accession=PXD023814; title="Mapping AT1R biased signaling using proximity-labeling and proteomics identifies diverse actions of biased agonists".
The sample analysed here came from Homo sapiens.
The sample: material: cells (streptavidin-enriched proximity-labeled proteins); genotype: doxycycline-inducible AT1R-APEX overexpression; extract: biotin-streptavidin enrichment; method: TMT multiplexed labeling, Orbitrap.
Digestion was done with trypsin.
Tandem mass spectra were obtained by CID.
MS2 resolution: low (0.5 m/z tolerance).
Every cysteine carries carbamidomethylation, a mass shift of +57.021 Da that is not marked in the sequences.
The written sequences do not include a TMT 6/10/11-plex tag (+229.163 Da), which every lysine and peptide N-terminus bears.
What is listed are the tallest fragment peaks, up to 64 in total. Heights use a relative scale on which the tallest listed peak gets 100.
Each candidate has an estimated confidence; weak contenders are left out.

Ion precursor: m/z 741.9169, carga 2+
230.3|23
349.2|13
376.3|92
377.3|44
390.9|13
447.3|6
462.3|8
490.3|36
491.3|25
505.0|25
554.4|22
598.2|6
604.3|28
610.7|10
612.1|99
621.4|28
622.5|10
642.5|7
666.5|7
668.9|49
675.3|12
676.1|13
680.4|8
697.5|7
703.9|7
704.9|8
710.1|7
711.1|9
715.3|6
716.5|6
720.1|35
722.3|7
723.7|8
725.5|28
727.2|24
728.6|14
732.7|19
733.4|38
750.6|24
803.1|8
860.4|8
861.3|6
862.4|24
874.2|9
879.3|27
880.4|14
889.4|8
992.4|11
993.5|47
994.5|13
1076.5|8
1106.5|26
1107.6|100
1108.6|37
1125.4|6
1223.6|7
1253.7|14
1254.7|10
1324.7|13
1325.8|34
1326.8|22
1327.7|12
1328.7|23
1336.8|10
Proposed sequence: FIMEELDK
ID confidence: 0.99
Also possible: n/a
Intensity explained: 45%
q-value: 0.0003
Protein: Pannexin-1 (PANX1, Q96RD7)
Position in protein: 141-148
Stretches of unproven order: none
Interpreted peaks:
a1	349.2
y1	376.3
a2	462.3
b2	490.3
y2	491.3
y3	604.3
b3	621.4
b3 isotope	622.5
y4-H2O	715.3
p-H2O++	732.7
y4	733.4
y5	862.4
b5	879.3
b5 isotope	880.4
b6	992.4
y6	993.5
y6 isotope	994.5
y7	1106.5
b7	1107.6
b7 isotope	1108.6